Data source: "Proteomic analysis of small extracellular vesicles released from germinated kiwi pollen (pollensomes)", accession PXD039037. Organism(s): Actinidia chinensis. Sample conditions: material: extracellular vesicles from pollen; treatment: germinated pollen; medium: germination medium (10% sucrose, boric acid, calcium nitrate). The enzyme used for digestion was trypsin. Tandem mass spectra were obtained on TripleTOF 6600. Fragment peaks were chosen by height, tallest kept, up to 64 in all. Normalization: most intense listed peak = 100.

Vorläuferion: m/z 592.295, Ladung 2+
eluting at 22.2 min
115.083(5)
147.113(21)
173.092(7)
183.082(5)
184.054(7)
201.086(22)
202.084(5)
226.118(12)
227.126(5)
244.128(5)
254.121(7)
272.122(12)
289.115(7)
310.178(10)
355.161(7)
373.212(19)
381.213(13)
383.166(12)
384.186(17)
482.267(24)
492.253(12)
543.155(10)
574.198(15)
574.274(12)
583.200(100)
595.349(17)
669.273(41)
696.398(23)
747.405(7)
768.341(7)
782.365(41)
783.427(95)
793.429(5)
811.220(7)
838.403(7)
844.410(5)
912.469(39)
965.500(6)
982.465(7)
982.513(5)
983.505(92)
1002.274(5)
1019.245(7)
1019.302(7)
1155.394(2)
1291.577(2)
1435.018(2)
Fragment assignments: 147.113 y1 | 173.092 a2 | 201.086 b2 | 244.128 a3 | 272.122 b3 | 310.178 y2 | 381.213 y3 | 482.267 y4 | 492.253 y9^2 | 595.349 y5 | 696.398 y6 | 783.427 y7 | 912.469 y8 | 965.500 y9-H2O | 983.505 y9
Sequence: EAAESTLTAYK
Probability correct: 99%
Elemental formula: C51H82N12O20 | Monoisotopic mass: 1182.5768 Da | Intensity explained: 50% | Observed mass: 1182.575 Da | Residues whose order the peaks leave open: E1-A2